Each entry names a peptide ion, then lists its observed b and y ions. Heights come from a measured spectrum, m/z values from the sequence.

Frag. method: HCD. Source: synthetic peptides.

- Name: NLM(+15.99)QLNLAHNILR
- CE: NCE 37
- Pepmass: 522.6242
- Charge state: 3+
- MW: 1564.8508
mass/charge | intensity (%) | Ion
175.119 | 34.0 | y1
228.134 | 40.0 | b2
288.203 | 18.0 | y2
326.698 | 39.0 | y5++
362.217 | 15.0 | y6++
375.170 | 10.0 | b3
401.287 | 19.0 | y3
418.759 | 12.0 | y7++
475.780 | 23.0 | y8++
503.228 | 7.0 | b4
515.330 | 69.0 | y4
532.322 | 25.0 | y9++
596.352 | 9.0 | y10++
616.312 | 7.0 | b5
652.389 | 100.0 | y5
669.869 | 8.0 | y11++
723.426 | 95.0 | y6
836.510 | 35.0 | y7
950.553 | 63.0 | y8
1063.637 | 30.0 | y9
1191.696 | 4.0 | y10

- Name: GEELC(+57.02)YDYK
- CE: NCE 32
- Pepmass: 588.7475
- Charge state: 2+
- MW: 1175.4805
mass/charge | intensity (%) | Ion
147.113 | 15.0 | y1
187.071 | 100.0 | b2
310.176 | 62.0 | y2
316.114 | 37.0 | b3
374.652 | 7.0 | y5++
425.203 | 27.0 | y3
429.198 | 4.0 | b4
431.194 | 3.0 | y6++
588.266 | 39.0 | y4
748.297 | 77.0 | y5
861.381 | 48.0 | y6
990.424 | 44.0 | y7

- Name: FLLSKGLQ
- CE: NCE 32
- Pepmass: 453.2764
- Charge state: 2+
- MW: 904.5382
mass/charge | intensity (%) | Ion
147.076 | 20.0 | y1
260.160 | 4.0 | y2
261.160 | 31.0 | b2
317.182 | 3.0 | y3
323.200 | 1.0 | y6++
380.242 | 10.0 | b7++
445.277 | 30.0 | y4
532.309 | 58.0 | y5
645.393 | 100.0 | y6
646.392 | 32.0 | b6
758.477 | 17.0 | y7
759.476 | 7.0 | b7

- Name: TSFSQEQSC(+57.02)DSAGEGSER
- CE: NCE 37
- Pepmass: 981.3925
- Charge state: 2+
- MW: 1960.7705
mass/charge | intensity (%) | Ion
175.119 | 41.0 | y1
189.087 | 29.0 | b2
304.162 | 8.0 | y2
391.194 | 7.0 | y3
423.187 | 8.0 | b4
448.215 | 73.0 | y4
551.246 | 5.0 | b5
577.258 | 8.0 | y5
634.279 | 55.0 | y6
705.316 | 26.0 | y7
792.348 | 100.0 | y8
907.375 | 31.0 | y9
1067.406 | 38.0 | y10
1154.438 | 96.0 | y11
1282.496 | 38.0 | y12
1411.539 | 38.0 | y13
1539.598 | 8.0 | y14
1626.630 | 11.0 | y15

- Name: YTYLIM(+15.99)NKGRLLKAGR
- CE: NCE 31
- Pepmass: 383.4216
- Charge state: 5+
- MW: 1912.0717
mass/charge | intensity (%) | Ion
152.092 | 1.6 | y3++
175.119 | 23.8 | y1
216.140 | 3.2 | y4++
232.140 | 14.3 | y2
265.118 | 23.8 | b2
303.178 | 31.7 | y3
333.558 | 1.6 | y9+++
371.572 | 9.5 | y10+++
407.275 | 3.2 | y7++
420.584 | 60.3 | y11+++
428.182 | 3.2 | b3
431.272 | 31.7 | y4
435.785 | 54.0 | y8++
458.278 | 88.9 | y12+++
495.973 | 63.5 | y13+++
499.833 | 34.9 | y9++
544.357 | 7.9 | y5
550.328 | 12.7 | y14+++
556.854 | 100.0 | y10++
630.372 | 88.9 | y11++
657.441 | 6.3 | y6
686.914 | 25.4 | y12++
743.456 | 3.2 | y13++

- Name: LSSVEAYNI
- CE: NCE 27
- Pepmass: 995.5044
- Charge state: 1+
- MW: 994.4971
mass/charge | intensity (%) | Ion
201.123 | 21.7 | b2
246.145 | 58.7 | y2
288.155 | 14.4 | b3
409.208 | 39.2 | y3
480.245 | 29.9 | y4
516.266 | 48.5 | b5
587.304 | 100.0 | b6
609.288 | 35.1 | y5
750.367 | 48.5 | b7
864.410 | 34.0 | b8

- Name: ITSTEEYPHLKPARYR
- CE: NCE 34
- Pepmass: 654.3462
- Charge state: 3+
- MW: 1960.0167
mass/charge | intensity (%) | Ion
175.119 | 10.0 | y1
215.139 | 13.0 | b2
338.182 | 4.0 | y2
395.738 | 2.0 | y6++
452.280 | 2.0 | y7++
520.809 | 6.0 | y8++
569.336 | 30.0 | y9++
650.867 | 30.0 | y10++
662.373 | 8.0 | y5
715.389 | 25.0 | y11++
779.910 | 22.0 | y12++
790.468 | 4.0 | y6
830.434 | 24.0 | y13++
873.950 | 100.0 | y14++
903.552 | 3.0 | y7
924.474 | 48.0 | y15++
1137.664 | 4.0 | y9

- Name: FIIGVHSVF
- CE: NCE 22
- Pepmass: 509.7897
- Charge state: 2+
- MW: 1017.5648
mass/charge | intensity (%) | Ion
166.086 | 17.0 | y1
261.160 | 53.0 | b2
374.244 | 6.0 | b3
377.716 | 2.0 | b7++
379.713 | 10.0 | y7++
427.250 | 6.0 | b8++
431.265 | 1.0 | b4
436.255 | 1.0 | y8++
489.246 | 5.0 | y4
588.314 | 3.0 | y5
645.336 | 27.0 | y6
754.425 | 2.0 | b7
758.420 | 100.0 | y7
853.493 | 12.0 | b8
871.504 | 5.0 | y8

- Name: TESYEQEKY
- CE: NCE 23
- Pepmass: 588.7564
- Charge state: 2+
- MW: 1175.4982
mass/charge | intensity (%) | Ion
182.081 | 8.0 | y1
231.098 | 52.0 | b2
310.176 | 7.0 | y2
318.130 | 6.0 | b3
439.219 | 3.0 | y3
473.711 | 3.0 | y7++
481.193 | 1.0 | b4
498.219 | 3.0 | b8++
538.233 | 2.0 | y8++
567.277 | 6.0 | y4
610.235 | 2.0 | b5
696.320 | 9.0 | y5
738.294 | 2.0 | b6
859.383 | 12.0 | y6
867.337 | 6.0 | b7
946.415 | 100.0 | y7
995.432 | 5.0 | b8
1075.458 | 3.0 | y8

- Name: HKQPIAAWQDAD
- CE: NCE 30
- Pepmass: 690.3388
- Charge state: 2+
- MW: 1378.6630
mass/charge | intensity (%) | Ion
134.045 | 6.0 | y1
205.082 | 17.0 | y2
266.161 | 31.0 | b2
320.109 | 10.0 | y3
373.719 | 5.0 | b7++
394.220 | 33.0 | b3
448.167 | 31.0 | y4
466.759 | 35.0 | b8++
530.788 | 30.0 | b9++
588.301 | 100.0 | b10++
604.357 | 29.0 | b5
623.820 | 23.0 | b11++
634.247 | 17.0 | y5
675.394 | 27.0 | b6
746.431 | 44.0 | b7
932.510 | 44.0 | b8
986.458 | 5.0 | y9
1060.569 | 12.0 | b9
1175.596 | 6.0 | b10

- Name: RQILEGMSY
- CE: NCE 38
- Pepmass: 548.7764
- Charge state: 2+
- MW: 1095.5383
mass/charge | intensity (%) | Ion
182.081 | 100.0 | y1
256.171 | 2.0 | b4++
269.113 | 61.0 | y2
285.167 | 7.0 | b2
320.692 | 2.0 | b5++
398.251 | 14.0 | b3
511.335 | 22.0 | b4
640.378 | 35.0 | b5
697.399 | 100.0 | b6
828.440 | 41.0 | b7
915.472 | 16.0 | b8

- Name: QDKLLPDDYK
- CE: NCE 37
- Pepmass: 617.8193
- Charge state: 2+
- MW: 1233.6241
mass/charge | intensity (%) | Ion
147.113 | 42.0 | y1
244.093 | 7.0 | b2
310.176 | 80.0 | y2
372.188 | 4.0 | b3
425.203 | 26.0 | y3
432.229 | 2.0 | y7++
485.272 | 12.0 | b4
496.277 | 2.0 | y8++
540.230 | 10.0 | y4
598.356 | 8.0 | b5
637.283 | 100.0 | y5
750.367 | 31.0 | y6
863.451 | 12.0 | y7
925.463 | 1.0 | b8
991.546 | 6.0 | y8
1106.573 | 2.0 | y9

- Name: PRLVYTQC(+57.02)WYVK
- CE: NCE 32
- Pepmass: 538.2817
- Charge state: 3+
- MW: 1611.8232
mass/charge | intensity (%) | Ion
147.113 | 48.0 | y1
184.126 | 1.0 | b3++
205.126 | 3.0 | y3++
233.660 | 9.0 | b4++
246.181 | 27.0 | y2
254.161 | 17.0 | b2
315.192 | 10.0 | b5++
365.716 | 12.0 | b6++
367.245 | 17.0 | b3
378.181 | 5.0 | y5++
409.245 | 29.0 | y3
429.745 | 4.0 | b7++
442.210 | 2.0 | y6++
466.314 | 100.0 | b4
492.734 | 2.0 | y7++
509.761 | 4.0 | b8++
595.324 | 32.0 | y4
629.377 | 73.0 | b5
730.425 | 20.0 | b6
755.354 | 62.0 | y5
858.483 | 15.0 | b7
883.413 | 21.0 | y6
984.461 | 12.0 | y7
1018.514 | 3.0 | b8
1147.524 | 2.0 | y8
1204.593 | 2.0 | b9

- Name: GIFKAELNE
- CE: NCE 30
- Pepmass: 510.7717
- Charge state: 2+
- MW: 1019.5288
mass/charge | intensity (%) | Ion
148.060 | 100.0 | y1
171.113 | 64.8 | b2
262.103 | 55.7 | y2
318.181 | 8.0 | b3
375.187 | 12.5 | y3
446.276 | 6.8 | b4
517.313 | 13.6 | b5
646.356 | 56.8 | b6
703.362 | 44.3 | y6
759.440 | 52.3 | b7
850.430 | 83.0 | y7
873.483 | 15.9 | b8